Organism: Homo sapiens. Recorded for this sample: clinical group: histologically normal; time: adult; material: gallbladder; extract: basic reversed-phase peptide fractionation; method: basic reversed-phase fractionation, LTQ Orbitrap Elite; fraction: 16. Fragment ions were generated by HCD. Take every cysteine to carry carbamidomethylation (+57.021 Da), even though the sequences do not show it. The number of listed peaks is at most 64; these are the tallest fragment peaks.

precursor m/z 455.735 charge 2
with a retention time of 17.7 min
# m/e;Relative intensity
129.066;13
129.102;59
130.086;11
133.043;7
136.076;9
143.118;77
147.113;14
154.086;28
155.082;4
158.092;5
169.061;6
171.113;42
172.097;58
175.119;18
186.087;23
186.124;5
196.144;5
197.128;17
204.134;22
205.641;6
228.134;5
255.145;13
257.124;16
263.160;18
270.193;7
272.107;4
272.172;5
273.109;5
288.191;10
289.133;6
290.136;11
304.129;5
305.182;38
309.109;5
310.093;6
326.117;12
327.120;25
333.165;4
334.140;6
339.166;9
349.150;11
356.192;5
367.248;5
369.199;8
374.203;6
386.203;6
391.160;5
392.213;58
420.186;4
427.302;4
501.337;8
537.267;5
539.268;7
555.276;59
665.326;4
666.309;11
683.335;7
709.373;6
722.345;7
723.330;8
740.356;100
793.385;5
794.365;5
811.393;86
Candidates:
#1 VAGQYSTGK (near certain, 99%)
Intensity explained: 69%
From protein: EH domain-containing protein 2 (EHD2, Q9NZN4)
Taxon: Homo sapiens
Neutral mass: 909.455 Da
Residues the ladder does not order: none
Peak identities: y1 at 147.113, y2 at 204.134, y3 at 305.182, y4 at 392.213, y5 at 555.276, y6 at 683.335, y7 at 740.356, y8 at 811.393, b2 at 171.113, b3 at 228.134, b4 at 356.192, y1-H2O at 129.102, y1-NH3 at 130.086, y2-H2O at 186.124, y4-H2O at 374.203, y5-H2O at 537.267, y6-H2O at 665.326, y6-NH3 at 666.309, y6-H2O++ at 333.165, y7-H2O at 722.345, y7-NH3 at 723.330, y8-H2O at 793.385, y8-NH3 at 794.365, b4-NH3 at 339.166, a2 at 143.118, int(AG) at 129.066, int(GQ-CO) at 158.092, int(GQ) at 186.087, int(AGQ) at 257.124, int(GQY) at 349.150, int(AGQY) at 420.186, immonium Y at 136.076